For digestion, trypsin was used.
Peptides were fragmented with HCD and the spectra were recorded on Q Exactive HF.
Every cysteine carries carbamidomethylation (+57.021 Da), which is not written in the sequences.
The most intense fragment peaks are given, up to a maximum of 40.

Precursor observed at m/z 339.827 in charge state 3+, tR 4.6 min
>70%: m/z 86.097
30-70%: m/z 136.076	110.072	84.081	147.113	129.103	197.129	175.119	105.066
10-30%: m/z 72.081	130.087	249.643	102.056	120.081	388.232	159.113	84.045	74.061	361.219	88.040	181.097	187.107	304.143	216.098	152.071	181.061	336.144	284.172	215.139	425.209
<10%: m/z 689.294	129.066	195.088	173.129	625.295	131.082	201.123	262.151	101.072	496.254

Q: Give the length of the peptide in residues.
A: A total of 8 residues.

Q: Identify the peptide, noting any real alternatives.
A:
1. SQIEM[+15.9949]EHK (confidence 90%)

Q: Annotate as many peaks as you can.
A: [(74.06, "y1 2+"), (84.05, "immonium E-H2O"), (84.08, "immonium K-NH3"), (86.10, "immonium L/I"), (101.07, "immonium Q"), (102.06, "immonium E"), (110.07, "immonium H"), (129.10, "y1-H2O"), (130.09, "y1-NH3"), (147.11, "y1"), (216.10, "b2"), (284.17, "y2"), (336.14, "y5-H2O 2+"), (496.25, "y4-CH4SO"), (625.30, "y5-CH4SO"), (689.29, "y5")]

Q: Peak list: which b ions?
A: b2.

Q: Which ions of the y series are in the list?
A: y1, y2 and y5.

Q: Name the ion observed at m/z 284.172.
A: The annotation at m/z 284.172 is y2, which stands for the last 2 residues (HK), charge 1+.

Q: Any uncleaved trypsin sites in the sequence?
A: No site was missed.